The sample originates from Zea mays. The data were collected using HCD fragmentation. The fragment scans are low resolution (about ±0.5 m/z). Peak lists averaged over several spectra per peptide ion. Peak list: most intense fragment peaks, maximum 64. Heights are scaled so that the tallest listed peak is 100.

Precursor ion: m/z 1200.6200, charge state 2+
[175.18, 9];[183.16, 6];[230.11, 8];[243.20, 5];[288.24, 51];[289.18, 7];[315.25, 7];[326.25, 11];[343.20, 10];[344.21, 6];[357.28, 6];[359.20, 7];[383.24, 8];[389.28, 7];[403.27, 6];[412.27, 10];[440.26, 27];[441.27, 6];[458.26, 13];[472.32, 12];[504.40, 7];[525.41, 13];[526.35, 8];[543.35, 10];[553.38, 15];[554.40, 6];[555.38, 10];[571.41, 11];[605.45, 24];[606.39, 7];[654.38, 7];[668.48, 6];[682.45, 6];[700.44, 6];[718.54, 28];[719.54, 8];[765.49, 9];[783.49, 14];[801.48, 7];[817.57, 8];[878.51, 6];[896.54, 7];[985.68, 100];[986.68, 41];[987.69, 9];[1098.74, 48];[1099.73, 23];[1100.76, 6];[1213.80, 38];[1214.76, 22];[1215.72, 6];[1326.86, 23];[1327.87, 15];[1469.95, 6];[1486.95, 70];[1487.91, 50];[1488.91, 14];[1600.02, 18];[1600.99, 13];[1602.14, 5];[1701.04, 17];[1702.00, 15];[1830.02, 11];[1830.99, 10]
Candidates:
1. EVDGGIETIC(+57.02)LDLPAVITTDLR: 99%
Peak labels:
  175.18 y1
  288.24 y2
  403.27 y3
  504.40 y4
  605.45 y5
  718.54 y6
  817.57 y7
  985.68 y9
  1098.74 y10
  1213.80 y11
  1326.86 y12
  1486.95 y13
  1600.02 y14
  1701.04 y15
  1830.02 y16
  344.21 b3
  458.26 b5
  571.41 b6
  700.44 b7
  801.48 b8
  1469.95 y13-NH3
  326.25 b3-H2O
  383.24 b4-H2O
  440.26 b5-H2O
  553.38 b6-H2O
  682.45 b7-H2O
  783.49 b8-H2O
  896.54 b9-H2O
  543.35 a6
  606.39 y5 isotope
  719.54 y6 isotope
  986.68 y9 isotope
  1099.73 y10 isotope
  1214.76 y11 isotope
  1327.87 y12 isotope
  1487.91 y13 isotope
  1600.99 y14 isotope
  1702.00 y15 isotope
  1830.99 y16 isotope